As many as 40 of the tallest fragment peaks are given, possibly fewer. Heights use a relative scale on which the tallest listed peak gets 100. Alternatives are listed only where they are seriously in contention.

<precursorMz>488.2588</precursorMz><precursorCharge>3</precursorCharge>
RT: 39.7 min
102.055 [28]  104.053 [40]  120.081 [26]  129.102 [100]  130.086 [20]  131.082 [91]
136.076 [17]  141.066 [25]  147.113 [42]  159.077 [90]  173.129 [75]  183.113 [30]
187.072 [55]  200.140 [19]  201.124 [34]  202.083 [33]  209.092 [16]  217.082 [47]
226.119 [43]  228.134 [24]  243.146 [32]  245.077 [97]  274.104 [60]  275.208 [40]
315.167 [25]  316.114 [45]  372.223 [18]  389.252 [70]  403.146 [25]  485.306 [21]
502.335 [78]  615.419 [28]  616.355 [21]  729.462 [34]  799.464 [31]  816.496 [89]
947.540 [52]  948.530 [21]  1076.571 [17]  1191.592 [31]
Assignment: LSADEMSNILNKK
Certainty: 0.99
Modifications: none
Formula: C61H107N17O22S
Monoisotopic mass: 1461.7497 Da
Precursor error: +3.3 ppm
Intensity explained: 92%
Backbone bonds with an ion: 11 of 12
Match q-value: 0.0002
Neutral mass: 1461.755 Da
Assigned peaks:
102.055	imm. E
104.053	imm. M
129.102	y1-H2O
130.086	y1-NH3
131.082	int(SA-CO)
141.066	int(SA-H2O)
147.113	y1
159.077	int(SA)
173.129	a2
183.113	b2-H2O
187.072	int(AD)
200.140	int(NI-CO)
201.124	b2
202.083	int(SN)
217.082	int(DE-CO)
228.134	int(NI)
243.146	int(NK)
245.077	int(DE)
274.104	int(SAD)
275.208	y2
315.167	int(SNI)
316.114	int(ADE)
372.223	y3-NH3
389.252	y3
403.146	int(SADE)
485.306	y4-NH3
502.335	y4
615.419	y5
729.462	y6
799.464	y7-NH3
816.496	y7
947.540	y8
1076.571	y9
1191.592	y10

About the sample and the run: Experimental condition: organism: Treponema pedis; material: cell pellet. Digestion enzyme: trypsin. Data acquired on Q Exactive.